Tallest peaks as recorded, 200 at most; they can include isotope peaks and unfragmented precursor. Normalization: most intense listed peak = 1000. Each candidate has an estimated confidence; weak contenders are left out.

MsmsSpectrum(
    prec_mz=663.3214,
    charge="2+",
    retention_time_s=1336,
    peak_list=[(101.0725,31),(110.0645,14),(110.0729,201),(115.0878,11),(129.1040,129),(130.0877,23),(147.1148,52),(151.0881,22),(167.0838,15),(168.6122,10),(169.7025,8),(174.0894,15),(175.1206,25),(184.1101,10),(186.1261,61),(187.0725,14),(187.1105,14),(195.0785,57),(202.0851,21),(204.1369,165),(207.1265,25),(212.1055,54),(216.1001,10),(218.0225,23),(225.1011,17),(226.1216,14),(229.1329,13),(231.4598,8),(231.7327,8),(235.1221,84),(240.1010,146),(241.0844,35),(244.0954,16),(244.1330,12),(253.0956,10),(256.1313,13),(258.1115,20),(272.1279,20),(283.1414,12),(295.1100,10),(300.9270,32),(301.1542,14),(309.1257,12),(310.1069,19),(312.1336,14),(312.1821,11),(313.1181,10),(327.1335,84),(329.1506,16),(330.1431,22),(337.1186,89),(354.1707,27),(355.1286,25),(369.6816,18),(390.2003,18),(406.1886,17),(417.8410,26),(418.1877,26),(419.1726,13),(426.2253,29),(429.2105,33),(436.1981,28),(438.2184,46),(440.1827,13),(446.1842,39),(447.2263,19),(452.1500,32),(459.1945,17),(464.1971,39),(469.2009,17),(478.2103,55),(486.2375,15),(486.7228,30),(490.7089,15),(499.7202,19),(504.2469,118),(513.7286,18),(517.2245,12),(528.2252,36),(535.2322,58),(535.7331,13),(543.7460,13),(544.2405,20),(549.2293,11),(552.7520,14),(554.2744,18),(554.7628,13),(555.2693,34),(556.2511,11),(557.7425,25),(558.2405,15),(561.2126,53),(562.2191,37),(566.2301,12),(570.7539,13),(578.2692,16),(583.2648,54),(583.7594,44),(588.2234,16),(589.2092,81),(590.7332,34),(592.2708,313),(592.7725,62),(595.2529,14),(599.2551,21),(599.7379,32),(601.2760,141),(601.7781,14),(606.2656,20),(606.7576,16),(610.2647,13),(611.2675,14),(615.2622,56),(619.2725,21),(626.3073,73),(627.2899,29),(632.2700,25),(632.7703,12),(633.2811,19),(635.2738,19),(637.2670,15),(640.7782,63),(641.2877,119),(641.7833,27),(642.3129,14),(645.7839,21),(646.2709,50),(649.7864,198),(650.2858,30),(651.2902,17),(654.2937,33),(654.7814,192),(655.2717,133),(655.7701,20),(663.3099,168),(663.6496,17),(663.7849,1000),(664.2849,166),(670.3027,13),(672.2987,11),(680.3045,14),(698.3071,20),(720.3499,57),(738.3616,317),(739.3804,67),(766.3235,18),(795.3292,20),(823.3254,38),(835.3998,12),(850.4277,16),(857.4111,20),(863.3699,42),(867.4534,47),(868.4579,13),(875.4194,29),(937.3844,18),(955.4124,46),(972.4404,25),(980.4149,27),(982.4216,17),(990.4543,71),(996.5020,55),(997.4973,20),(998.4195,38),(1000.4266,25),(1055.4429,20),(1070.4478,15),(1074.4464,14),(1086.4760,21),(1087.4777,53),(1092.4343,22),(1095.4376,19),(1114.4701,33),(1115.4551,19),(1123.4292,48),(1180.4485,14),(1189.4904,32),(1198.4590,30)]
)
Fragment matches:
- 175.1206: y(1)
- 312.1821: y(2)
- 426.2253: y(3)
- 555.2693: y(4)
- 626.3073: y(5)
- 867.4534: y(7)
- 996.5020: y(8)
- 202.0851: b(2)
- 330.1431: b(3)
- 850.4277: y(7)-NH3
- 554.2744: y(9)-NH3^2
- 312.1336: b(3)-H2O
- 313.1181: b(3)-NH3
- 174.0894: a(2)
- 101.0725: imm Q
- 110.0729: imm H
- 868.4579: y(7) iso1
- 997.4973: y(8) iso1
Sequence: NSQEQLAENHR (confidence 90%)
Elemental formula: C52H84N20O21
Calculated mass: 1324.6120 Da
Mass error: +12.3 ppm
Share of listed intensity explained: 8%
Measured neutral mass: 1324.628 Da
Stretches of unproven order: N1-S2, Q5-L6

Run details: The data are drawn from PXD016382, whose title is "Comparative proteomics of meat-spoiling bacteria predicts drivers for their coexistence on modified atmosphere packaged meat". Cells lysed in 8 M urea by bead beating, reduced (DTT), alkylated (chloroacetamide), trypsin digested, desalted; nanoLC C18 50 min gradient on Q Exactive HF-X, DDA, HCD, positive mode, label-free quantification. The sample: material: bacterial cells; medium: meat simulation medium; time: exponential growth phase. Digestion protease: trypsin. Instrument: Q Exactive HF-X (fragmentation by HCD).